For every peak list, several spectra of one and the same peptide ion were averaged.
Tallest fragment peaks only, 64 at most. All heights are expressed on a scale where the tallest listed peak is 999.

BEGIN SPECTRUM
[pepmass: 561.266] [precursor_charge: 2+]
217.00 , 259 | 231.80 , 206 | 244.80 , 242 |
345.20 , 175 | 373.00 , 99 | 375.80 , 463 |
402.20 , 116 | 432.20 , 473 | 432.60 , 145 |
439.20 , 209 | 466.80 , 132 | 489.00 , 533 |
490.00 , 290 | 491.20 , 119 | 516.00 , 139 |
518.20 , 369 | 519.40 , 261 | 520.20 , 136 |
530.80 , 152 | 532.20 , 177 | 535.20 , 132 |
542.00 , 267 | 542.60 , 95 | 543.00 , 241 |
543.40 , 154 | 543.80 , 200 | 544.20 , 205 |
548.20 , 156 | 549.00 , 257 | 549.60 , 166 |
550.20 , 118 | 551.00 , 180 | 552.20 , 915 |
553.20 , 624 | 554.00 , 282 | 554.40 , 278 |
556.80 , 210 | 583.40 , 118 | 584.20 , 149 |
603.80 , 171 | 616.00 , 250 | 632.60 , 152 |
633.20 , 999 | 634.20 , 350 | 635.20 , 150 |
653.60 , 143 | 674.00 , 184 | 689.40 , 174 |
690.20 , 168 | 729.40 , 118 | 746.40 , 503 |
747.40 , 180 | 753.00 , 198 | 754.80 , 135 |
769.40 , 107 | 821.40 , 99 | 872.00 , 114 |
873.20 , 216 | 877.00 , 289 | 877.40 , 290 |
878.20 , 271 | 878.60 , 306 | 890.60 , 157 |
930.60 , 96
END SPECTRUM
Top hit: DEMLNSSLGR (confidence 99%)
Elemental formula: C44H76N14O18S
Explained intensity: 38%
Backbone bonds with an ion: 5 of 9
Order taken from the database: D1-E2, N5-S6, L8-R10
Annotated peaks: 217.00 a2, 244.80 b2, 345.20 y3, 375.80 b3, 432.20 y4, 439.20 y8(2+), 489.00 b4, 552.20 precursor-18(2+), 633.20 y6, 634.20 y6 isotope, 746.40 y7, 747.40 y7 isotope, 873.20 b8-17, 877.40 y8

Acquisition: The origin of the sample is Danio rerio. The peptide ions were fragmented by CID. Fragment m/z values are accurate only to about 0.5.